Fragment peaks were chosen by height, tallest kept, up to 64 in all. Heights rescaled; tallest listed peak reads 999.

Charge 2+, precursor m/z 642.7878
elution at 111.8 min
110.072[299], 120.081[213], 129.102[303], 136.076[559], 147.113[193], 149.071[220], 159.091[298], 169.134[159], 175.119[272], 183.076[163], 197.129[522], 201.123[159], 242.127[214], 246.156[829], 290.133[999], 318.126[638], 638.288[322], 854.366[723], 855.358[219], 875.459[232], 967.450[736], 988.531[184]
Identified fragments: 175.119 (y1); 246.156 (y2); 638.288 (y6); 854.366 (y8); 967.450 (y9); 318.126 (b2); 290.133 (a2); 201.123 (int IS); 136.076 (immonium Y); 159.091 (immonium W)
Plausible peptides: {"WMISEGYGDAR": "high, 99%"}
Modifications: none
Formula: C56H81N15O18S
Theoretical neutral mass: 1283.5605 Da
Precursor mass error: +0.4 ppm
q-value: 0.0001
Residues the ladder does not order: W1-M2, S4-E5, G6-D9

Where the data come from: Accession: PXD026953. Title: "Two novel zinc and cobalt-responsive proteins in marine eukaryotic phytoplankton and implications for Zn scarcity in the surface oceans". The sample: organism: Thalassiosira pseudonana; strain: CCMP1335; material: whole cells; treatment: zinc added (no cobalt); time: log phase; medium: EDTA-buffered trace metal seawater medium. Proteolysis: trypsin. The peptides were measured on Q Exactive.